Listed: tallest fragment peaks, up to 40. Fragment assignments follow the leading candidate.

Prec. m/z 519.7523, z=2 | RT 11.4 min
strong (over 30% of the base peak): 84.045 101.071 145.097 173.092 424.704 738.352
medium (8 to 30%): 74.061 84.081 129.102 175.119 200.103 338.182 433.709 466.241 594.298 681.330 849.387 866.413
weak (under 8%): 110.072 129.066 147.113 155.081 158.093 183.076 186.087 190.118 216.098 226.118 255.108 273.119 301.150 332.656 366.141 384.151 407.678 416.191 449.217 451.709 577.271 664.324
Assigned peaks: 74.06 (a1); 84.05 (immonium Q-NH3); 101.07 (immonium Q); 145.10 (a2); 155.08 (b2-H2O); 158.09 (y1-NH3); 173.09 (b2); 175.12 (y1); 186.09 (internal QG); 200.10 (internal AQ); 216.10 (internal SQ); 255.11 (internal QGS-H2O); 273.12 (internal QGS); 301.15 (b3); 332.66 (y5-NH3++); 338.18 (y2); 424.70 (y7-H2O++); 433.71 (y7++); 449.22 (y3-NH3); 466.24 (y3); 577.27 (y4-NH3); 594.30 (y4); 681.33 (y5); 738.35 (y6); 849.39 (y7-NH3); 866.41 (y7)
Proposed peptide: TAQGSQQYR (99%)
Precursor mass error: +1.0 ppm
Explained intensity: 87%
Cleavages seen: 7 of 8
Protein: Tubulin beta-1 chain (TUBB1, Q9H4B7)
Location: 274-282
Species: Homo sapiens
Order not fixed by the main ion series: T1-A2

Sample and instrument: The analysed material came from Homo sapiens. Recorded for this sample: material: peripheral blood mononuclear cell nuclear extract; treatment: none (nuclear proteome); extract: nuclear extract, FASP digest; method: label-free, SAX fractionation; fraction: SAX pH 11. Fragmentation: HCD.